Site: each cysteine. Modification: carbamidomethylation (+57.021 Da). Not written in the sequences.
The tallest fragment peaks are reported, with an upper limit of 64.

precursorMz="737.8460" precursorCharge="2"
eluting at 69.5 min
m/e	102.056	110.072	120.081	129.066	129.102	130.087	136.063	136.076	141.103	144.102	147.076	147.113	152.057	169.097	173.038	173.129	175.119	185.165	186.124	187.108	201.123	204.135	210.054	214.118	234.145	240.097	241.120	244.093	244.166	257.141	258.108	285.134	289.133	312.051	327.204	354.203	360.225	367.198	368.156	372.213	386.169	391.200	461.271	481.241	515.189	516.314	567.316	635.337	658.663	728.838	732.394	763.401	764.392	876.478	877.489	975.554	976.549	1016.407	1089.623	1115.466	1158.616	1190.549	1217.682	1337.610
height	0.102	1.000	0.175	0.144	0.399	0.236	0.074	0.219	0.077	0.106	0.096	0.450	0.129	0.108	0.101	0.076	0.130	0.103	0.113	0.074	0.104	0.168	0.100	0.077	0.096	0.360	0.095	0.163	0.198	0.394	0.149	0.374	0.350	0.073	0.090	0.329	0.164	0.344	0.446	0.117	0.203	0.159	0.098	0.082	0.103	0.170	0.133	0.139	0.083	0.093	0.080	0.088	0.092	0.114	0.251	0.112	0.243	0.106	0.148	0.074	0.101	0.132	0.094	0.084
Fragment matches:
y1	147.11
y3	360.23
y5	516.31
y7	732.39
y11	1190.55
y12	1337.61
b2	285.13
b4	515.19
b9	1016.41
b10	1115.47
y1-H2O	129.10
y1-NH3	130.09
a2	257.14
prec-H2O 2+	728.84
imm(H)	110.07
imm(F)	120.08
Call: HFDDIDTDGVNVK [confident]
PTMs: none; Calculated mass: 1473.6736 Da; Precursor mass error: +2.6 ppm; Explained intensity: 36%; Bond coverage: 8 of 12; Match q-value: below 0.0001; Protein: R3H-associated N-terminal domain-containing protein (CELE_Y46G5A.18, Q9U2F1); Neutral mass: 1473.677 Da; Stretches of unproven order: I5-D6, T7-D8, N11-V12
Likely also present: EQQIVIQSSGGLSK [z=2] - y2 234.15, b2 258.11, b3 386.17, y5 461.27, y7 635.34, y9 876.48, y10 975.55

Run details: Species in the dataset: Caenorhabditis elegans and Homo sapiens. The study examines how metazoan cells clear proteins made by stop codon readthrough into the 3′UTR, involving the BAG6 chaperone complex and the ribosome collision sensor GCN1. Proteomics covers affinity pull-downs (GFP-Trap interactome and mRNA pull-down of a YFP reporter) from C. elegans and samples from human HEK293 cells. Enzymatic digestion was performed using trypsin. Recorded with HCD fragmentation (instrument: Q Exactive HF).